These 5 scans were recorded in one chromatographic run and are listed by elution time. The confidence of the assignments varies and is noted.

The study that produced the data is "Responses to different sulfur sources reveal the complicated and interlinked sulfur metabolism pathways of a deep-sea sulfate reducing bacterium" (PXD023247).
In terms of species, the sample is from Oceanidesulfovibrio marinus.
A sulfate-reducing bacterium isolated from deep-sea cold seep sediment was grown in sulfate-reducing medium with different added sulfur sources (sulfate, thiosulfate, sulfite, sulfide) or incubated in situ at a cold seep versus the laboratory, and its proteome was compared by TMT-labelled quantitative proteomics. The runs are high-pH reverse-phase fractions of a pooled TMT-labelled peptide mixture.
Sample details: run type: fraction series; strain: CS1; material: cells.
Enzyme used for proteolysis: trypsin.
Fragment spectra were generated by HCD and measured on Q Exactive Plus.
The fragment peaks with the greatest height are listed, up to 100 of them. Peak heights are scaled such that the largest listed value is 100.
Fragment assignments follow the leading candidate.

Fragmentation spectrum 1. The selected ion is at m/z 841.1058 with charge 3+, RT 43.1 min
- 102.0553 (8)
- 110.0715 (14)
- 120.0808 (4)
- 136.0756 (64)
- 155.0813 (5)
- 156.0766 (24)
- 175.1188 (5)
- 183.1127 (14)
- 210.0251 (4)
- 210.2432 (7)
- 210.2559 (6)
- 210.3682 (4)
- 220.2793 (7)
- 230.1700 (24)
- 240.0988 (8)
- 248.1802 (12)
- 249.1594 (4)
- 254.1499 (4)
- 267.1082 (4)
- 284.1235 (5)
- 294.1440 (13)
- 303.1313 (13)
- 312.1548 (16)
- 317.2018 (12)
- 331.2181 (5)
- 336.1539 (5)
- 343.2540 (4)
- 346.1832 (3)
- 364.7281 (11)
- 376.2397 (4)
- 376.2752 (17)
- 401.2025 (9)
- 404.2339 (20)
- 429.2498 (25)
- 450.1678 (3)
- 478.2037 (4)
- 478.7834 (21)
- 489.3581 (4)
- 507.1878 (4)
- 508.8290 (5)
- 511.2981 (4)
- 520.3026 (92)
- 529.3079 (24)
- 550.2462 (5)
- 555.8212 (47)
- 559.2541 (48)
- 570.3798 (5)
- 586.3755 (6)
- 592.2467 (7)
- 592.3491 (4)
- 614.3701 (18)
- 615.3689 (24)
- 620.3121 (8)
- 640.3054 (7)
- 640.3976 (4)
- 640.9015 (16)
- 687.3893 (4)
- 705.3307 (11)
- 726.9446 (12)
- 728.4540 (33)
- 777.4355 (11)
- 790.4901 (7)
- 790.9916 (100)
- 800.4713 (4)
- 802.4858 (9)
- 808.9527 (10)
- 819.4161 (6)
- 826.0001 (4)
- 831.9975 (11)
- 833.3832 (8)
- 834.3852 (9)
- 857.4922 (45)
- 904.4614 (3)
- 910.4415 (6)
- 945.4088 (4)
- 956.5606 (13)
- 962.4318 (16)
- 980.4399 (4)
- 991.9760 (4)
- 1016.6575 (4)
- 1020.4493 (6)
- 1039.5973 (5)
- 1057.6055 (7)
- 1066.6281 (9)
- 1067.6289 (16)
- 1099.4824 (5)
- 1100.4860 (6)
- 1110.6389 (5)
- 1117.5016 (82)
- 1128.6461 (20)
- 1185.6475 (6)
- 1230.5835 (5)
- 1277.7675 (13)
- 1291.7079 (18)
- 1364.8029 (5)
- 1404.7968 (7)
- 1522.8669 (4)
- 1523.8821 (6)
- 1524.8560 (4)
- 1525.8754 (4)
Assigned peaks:
m/z 156.0766: y1 +H
m/z 640.3054: y5
m/z 834.3852: y7 +GH
m/z 1020.4493: y9 +GE
m/z 1117.5016: y10 +P
m/z 559.2541: y10^2
m/z 1230.5835: y11 +I
m/z 343.2540: b1 +(+229.16)-L
m/z 615.3689: b4 +TNG
m/z 728.4540: b5 +I
m/z 857.4922: b6 +E
m/z 956.5606: b7 +V
m/z 1057.6055: b8 +T
m/z 1128.6461: b9 +A
m/z 1291.7079: b10 +Y
m/z 1404.7968: b11 +I
m/z 267.1082: y2-18
m/z 945.4088: y8-18
m/z 1099.4824: y10-18
m/z 550.2462: y10-18^2
m/z 1039.5973: b8-18
m/z 1110.6389: b9-18
m/z 284.1235: internal PGE
m/z 336.1539: internal TAY
m/z 401.2025: internal EVTA
m/z 478.2037: internal PGEGH
m/z 592.2467: internal PGEGHN
m/z 102.0553: immonium E
m/z 110.0715: immonium H
m/z 136.0756: immonium Y
m/z 230.1700: whole tag
m/z 1100.4860: y10-18 13C
Call: (+229.16)-LTNGIEVTAYIPGEGHNLQEH
Assignment confidence: 99%

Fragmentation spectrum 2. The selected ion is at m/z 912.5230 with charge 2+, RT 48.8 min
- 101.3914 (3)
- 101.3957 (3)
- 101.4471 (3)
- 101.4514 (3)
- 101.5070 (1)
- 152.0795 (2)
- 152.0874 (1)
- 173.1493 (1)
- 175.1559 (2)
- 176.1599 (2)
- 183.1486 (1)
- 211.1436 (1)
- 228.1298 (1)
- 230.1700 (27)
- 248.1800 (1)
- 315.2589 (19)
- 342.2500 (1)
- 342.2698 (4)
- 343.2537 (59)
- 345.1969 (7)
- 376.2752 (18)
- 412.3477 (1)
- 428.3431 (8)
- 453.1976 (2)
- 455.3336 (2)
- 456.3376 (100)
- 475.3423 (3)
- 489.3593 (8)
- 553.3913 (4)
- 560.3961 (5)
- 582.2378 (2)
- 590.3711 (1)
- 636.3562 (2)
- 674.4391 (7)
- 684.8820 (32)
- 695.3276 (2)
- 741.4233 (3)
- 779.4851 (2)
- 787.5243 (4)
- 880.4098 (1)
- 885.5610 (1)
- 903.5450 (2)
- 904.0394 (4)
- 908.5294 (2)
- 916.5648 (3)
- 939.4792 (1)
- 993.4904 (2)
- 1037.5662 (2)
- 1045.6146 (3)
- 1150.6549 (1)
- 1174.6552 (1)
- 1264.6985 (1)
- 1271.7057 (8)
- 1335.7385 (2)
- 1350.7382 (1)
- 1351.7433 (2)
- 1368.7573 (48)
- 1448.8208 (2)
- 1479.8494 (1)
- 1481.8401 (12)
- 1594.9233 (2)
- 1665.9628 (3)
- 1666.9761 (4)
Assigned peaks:
m/z 376.2752: y1 +K(+229.16)
m/z 475.3423: y2 +V
m/z 590.3711: y3 +D
m/z 885.5610: y6 +PVV
m/z 1479.8494: y12
m/z 345.1969: b1 +(+229.16)-N(+0.98)
m/z 939.4792: b7
m/z 230.1700: whole tag
Call: (+229.16)-N(+0.98)GVYAGFPVVDVK(+229.16)
Assignment confidence: 30%

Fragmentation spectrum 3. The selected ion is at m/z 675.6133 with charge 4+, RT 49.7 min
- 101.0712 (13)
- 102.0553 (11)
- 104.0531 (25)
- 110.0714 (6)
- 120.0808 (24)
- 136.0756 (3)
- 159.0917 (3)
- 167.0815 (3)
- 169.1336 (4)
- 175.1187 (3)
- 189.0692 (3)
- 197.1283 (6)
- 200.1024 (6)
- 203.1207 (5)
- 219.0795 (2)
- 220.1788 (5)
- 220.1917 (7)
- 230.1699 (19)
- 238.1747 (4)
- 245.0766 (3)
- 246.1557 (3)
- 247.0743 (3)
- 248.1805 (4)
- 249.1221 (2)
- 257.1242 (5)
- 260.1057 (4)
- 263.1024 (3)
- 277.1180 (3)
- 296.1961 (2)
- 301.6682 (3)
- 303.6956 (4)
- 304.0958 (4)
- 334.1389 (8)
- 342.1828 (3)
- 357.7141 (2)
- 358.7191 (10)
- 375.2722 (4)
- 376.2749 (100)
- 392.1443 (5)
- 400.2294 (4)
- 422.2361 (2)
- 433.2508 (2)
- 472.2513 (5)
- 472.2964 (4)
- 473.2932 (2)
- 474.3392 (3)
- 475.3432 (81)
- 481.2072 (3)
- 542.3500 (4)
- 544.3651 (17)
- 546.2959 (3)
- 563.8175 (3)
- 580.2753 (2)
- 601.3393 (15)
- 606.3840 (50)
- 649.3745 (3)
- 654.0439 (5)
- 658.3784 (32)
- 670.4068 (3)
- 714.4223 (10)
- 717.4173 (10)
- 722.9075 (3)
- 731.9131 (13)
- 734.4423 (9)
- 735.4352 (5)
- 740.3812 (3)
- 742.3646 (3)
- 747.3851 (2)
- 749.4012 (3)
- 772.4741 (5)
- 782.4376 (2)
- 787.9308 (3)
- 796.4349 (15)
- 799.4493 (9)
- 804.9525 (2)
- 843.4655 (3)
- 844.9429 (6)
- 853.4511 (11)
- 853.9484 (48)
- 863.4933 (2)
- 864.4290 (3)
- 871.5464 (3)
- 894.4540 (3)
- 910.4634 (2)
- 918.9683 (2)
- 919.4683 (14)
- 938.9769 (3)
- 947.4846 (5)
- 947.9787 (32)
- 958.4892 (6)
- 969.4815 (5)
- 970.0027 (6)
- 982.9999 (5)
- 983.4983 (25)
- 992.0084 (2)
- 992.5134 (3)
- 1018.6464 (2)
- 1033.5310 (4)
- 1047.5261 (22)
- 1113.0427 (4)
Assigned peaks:
m/z 376.2749: y1 +K(+229.16)
m/z 475.3432: y2 +V
m/z 238.1747: y2^2
m/z 606.3840: y3 +M
m/z 303.6956: y3^2
m/z 734.4423: y4 +Q
m/z 472.2964: b2 +(+229.16)-EI
m/z 601.3393: b3 +E
m/z 714.4223: b4 +L
m/z 843.4655: b5 +E
m/z 958.4892: b6 +D
m/z 658.3784: b7^2 +K(+229.16)
m/z 731.9131: b8^2 +F
m/z 796.4349: b9^2 +E
m/z 853.9484: b10^2 +N(+0.98)
m/z 919.4683: b11^2 +M
m/z 947.9787: b12^2 +G
m/z 983.4983: b13^2 +A
m/z 1047.5261: b14^2 +Q
m/z 1113.0427: b15^2 +M
m/z 717.4173: y4-17
m/z 649.3745: b7-18^2
m/z 722.9075: b8-18^2
m/z 844.9429: b10-18^2
m/z 910.4634: b11-18^2
m/z 938.9769: b12-18^2
m/z 189.0692: internal MG
m/z 200.1024: internal AQ
m/z 219.0795: internal N(+0.98)M-28
m/z 245.0766: internal ED
m/z 247.0743: internal N(+0.98)M
m/z 249.1221: internal FE-28
m/z 257.1242: internal GAQ
m/z 260.1057: internal QM
m/z 277.1180: internal FE
m/z 304.0958: internal N(+0.98)MG
m/z 392.1443: internal FEN(+0.98)
m/z 473.2932: internal DK(+229.16)
m/z 749.4012: internal EDK(+229.16)F
m/z 101.0712: immonium Q
m/z 102.0553: immonium E
m/z 104.0531: immonium M
m/z 120.0808: immonium F
m/z 230.1699: whole tag
Call: (+229.16)-EIELEDK(+229.16)FEN(+0.98)MGAQMVK(+229.16)
Assignment confidence: 95%

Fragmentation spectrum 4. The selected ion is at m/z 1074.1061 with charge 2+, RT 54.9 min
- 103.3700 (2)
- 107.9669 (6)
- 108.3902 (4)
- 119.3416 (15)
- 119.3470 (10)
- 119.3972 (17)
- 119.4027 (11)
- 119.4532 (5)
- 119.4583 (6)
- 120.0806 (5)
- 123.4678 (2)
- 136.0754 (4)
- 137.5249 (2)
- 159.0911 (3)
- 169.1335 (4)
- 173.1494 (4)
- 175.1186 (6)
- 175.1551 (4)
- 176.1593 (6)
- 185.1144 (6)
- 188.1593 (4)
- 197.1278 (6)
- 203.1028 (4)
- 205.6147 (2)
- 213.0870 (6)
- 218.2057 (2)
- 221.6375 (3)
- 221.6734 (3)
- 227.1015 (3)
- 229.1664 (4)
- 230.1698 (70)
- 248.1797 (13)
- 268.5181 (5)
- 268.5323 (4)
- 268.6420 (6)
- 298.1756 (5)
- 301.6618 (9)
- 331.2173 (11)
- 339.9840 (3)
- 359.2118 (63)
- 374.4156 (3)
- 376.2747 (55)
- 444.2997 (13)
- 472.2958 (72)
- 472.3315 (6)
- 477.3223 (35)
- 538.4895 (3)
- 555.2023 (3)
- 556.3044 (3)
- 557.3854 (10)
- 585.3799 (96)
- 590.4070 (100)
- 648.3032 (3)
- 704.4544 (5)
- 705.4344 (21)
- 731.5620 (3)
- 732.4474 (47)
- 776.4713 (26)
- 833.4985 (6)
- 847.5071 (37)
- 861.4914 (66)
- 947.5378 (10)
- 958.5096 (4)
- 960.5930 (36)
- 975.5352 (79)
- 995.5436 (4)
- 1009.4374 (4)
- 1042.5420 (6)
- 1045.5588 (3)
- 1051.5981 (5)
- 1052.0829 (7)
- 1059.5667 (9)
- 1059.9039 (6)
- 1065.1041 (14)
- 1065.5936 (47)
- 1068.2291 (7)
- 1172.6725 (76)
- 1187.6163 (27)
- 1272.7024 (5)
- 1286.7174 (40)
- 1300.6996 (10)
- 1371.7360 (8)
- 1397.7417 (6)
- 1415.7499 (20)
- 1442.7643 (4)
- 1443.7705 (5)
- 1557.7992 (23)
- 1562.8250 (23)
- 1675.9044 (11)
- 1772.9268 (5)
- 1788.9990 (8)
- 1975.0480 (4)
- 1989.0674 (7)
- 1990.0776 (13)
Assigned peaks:
m/z 376.2747: y1 +K(+229.16)
m/z 477.3223: y2 +T
m/z 590.4070: y3 +L
m/z 705.4344: y4 +N(+0.98)
m/z 776.4713: y5 +A
m/z 847.5071: y6 +A
m/z 960.5930: y7 +I
m/z 1172.6725: y9 +PD
m/z 1286.7174: y10 +N
m/z 1415.7499: y11 +E
m/z 1562.8250: y12 +F
m/z 1675.9044: y13 +L
m/z 1788.9990: y14 +L
m/z 359.2118: b1 +(+229.16)-E
m/z 472.2958: b2 +L
m/z 585.3799: b3 +L
m/z 732.4474: b4 +F
m/z 861.4914: b5 +E
m/z 975.5352: b6 +N
m/z 1187.6163: b8 +PD
m/z 1300.6996: b9 +I
m/z 1371.7360: b10 +A
m/z 1442.7643: b11 +A
m/z 1557.7992: b12 +N(+0.98)
m/z 1397.7417: y11-18
m/z 958.5096: b6-17
m/z 331.2173: a1
m/z 444.2997: a2
m/z 557.3854: a3
m/z 704.4544: a4
m/z 833.4985: a5
m/z 947.5378: a6
m/z 1272.7024: a9
m/z 1065.1041: parent-18^2
m/z 1065.5936: parent-17^2
m/z 213.0870: internal PD
m/z 120.0806: immonium F
m/z 230.1698: whole tag
m/z 1443.7705: b11 13C
Call: (+229.16)-ELLFENPDIAAN(+0.98)LTK(+229.16)
Assignment confidence: 99%

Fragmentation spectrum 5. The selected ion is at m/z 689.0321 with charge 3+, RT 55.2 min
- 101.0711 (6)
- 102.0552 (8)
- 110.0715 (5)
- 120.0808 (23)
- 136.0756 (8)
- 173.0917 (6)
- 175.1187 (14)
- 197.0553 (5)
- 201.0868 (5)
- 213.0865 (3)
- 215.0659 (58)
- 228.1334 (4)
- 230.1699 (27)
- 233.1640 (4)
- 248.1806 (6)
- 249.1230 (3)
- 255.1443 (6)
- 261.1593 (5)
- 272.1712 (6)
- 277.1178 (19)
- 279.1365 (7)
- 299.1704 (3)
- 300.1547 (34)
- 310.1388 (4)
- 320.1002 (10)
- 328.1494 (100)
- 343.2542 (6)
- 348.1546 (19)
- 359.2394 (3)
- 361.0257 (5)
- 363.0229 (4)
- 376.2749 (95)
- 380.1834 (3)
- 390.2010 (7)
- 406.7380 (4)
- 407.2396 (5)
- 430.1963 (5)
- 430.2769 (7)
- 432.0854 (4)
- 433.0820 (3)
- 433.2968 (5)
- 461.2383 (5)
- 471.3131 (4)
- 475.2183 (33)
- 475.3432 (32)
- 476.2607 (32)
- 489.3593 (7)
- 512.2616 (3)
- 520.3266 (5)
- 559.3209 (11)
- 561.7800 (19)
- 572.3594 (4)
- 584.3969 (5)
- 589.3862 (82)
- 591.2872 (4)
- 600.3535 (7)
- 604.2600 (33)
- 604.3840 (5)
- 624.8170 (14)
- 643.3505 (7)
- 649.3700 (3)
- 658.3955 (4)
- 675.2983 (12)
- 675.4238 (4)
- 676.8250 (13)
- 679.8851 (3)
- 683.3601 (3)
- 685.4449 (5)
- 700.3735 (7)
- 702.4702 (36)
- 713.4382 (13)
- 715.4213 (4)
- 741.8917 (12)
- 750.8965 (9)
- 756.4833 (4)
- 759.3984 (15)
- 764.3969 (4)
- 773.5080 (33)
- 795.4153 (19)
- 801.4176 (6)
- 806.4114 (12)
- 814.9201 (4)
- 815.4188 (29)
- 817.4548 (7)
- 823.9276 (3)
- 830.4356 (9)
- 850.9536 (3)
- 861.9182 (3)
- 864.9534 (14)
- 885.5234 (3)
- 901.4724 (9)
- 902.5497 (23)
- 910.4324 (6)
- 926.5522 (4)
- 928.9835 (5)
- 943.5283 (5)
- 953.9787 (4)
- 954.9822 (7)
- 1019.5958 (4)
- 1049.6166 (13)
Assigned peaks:
m/z 175.1187: y1 +R
m/z 272.1712: y2 +P
m/z 476.2607: y4 +GF
m/z 591.2872: y5 +D
m/z 817.4548: y7 +LL
m/z 561.7800: y10^2 +PAD(+21.98)
m/z 676.8250: y12^2 +TE
m/z 861.9182: y16^2
m/z 343.2542: b1 +(+229.16)-L
m/z 471.3131: b3 +AG
m/z 584.3969: b4 +I
m/z 713.4382: b5 +E
m/z 943.5283: b7 +TE
m/z 255.1443: y2-17
m/z 685.4449: a5
m/z 683.3601: parent-17^3
m/z 102.0552: immonium E
m/z 120.0808: immonium F
m/z 230.1699: whole tag
Call: (+229.16)-LAGIETEPADLLDGFPR plus a sodium ion in place of a proton (+21.982 Da), site not determined
Assignment confidence: 40%